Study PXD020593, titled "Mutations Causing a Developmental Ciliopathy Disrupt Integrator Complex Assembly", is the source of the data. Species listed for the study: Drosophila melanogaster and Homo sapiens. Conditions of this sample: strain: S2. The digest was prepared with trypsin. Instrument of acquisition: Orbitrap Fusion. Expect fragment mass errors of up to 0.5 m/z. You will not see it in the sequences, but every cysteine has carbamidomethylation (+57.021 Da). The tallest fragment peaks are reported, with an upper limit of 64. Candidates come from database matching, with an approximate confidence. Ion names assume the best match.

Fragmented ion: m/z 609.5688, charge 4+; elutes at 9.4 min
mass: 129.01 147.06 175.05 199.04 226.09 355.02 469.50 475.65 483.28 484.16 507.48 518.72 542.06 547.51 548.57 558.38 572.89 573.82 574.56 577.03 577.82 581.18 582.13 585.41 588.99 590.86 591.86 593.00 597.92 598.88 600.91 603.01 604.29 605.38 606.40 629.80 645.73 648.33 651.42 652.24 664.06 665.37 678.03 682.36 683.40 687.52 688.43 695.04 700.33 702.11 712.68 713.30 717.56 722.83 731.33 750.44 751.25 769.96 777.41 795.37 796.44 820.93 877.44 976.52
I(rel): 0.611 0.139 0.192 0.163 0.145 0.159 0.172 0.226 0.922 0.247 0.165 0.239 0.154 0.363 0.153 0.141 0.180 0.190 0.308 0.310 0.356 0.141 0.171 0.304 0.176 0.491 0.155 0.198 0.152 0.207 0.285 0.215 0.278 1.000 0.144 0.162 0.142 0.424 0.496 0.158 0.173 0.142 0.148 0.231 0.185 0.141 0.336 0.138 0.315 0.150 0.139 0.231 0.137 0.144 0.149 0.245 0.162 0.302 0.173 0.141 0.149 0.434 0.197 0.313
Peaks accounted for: parent-H2O^4+ = 605.38 | y8^2+ = 483.28 | y17^3+ = 651.42 | y10^2+ = 590.86 | y14^2+ = 820.93 | y11^2+ = 648.33 | y9^2+ = 547.51 | y17^2+ = 976.52 | y15^3+ = 585.41 | y20^3+ = 769.96 | y6-NH3 = 750.44 | b6 = 682.36 | y12^2+ = 713.30 | y15^2+ = 877.44 | y1 = 175.05 | y13^2+ or b7-H2O = 777.41 | b3 = 355.02 | b2 = 226.09 | b6-NH3 = 665.37 | b7 = 795.37 | b5 = 581.18
Leading candidate: KPEEPTLSEEDSKPTPNKRPR
P(correct): 99%
Competing matches: none
Modifications: none
Elemental formula: C103H171N31O37
Precursor mass error: +0.4 ppm
Intensity explained: 45%
Bond coverage: 13 of 20
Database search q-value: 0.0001
Protein match: Hpr1 (Hpr1, Q9VNI8)
Protein's organism: Drosophila melanogaster
Precursor neutral mass: 2434.246 Da
Order not fixed by the main ion series: S8-E9, P14-P20